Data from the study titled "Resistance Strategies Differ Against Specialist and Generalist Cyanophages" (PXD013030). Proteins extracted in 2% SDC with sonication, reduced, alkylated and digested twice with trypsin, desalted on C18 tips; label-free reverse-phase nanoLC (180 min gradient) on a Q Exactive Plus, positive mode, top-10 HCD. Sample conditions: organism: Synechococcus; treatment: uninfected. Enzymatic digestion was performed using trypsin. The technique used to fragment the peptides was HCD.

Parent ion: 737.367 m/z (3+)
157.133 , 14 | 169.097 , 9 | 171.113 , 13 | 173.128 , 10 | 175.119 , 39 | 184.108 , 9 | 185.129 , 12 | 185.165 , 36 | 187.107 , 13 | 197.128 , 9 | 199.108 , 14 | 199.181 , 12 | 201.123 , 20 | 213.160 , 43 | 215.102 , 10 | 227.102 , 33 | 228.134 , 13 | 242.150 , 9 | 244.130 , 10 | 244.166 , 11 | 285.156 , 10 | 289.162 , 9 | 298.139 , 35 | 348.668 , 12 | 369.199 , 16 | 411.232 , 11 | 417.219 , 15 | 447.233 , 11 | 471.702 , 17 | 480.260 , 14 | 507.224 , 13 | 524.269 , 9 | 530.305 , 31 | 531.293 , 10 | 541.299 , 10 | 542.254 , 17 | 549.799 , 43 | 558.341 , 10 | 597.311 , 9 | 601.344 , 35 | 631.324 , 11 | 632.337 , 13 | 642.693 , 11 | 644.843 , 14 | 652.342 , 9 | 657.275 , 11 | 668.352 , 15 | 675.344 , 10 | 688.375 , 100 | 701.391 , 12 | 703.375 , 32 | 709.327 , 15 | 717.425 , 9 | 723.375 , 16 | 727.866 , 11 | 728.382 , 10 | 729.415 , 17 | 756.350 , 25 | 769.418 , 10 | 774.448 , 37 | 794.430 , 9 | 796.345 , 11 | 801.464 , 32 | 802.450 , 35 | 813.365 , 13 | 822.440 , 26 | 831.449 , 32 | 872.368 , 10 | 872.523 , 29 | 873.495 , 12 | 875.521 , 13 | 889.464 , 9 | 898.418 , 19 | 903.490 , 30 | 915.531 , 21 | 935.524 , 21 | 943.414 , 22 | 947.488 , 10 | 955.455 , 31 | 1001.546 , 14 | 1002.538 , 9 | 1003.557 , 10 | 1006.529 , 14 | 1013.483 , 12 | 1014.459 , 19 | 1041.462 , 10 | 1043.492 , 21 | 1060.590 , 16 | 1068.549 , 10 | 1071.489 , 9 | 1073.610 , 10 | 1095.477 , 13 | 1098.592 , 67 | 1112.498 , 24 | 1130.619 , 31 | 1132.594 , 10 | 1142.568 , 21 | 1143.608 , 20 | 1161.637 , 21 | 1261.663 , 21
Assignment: VDPSSGNVGPMAPEAISALQNR
Confidence: 99%
Molecular formula: C92H152N28O33S
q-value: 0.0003
Order taken from the database: V1-D2, P3-N7, P10-M11, E14-A15
Fragment ions: 175.119 y1; 187.107 a2; 215.102 b2; 289.162 y2; 298.139 int. APE; 417.219 y3; 530.305 y4; 542.254 int. PSSGNV; 549.799 y10++; 601.344 y5; 657.275 b7; 688.375 y6; 727.866 y14++; 756.350 b8; 796.345 b9-NH3; 801.464 y7; 813.365 b9; 1001.546 y9; 1041.462 b11; 1095.477 b12-NH3; 1098.592 y10; 1112.498 b12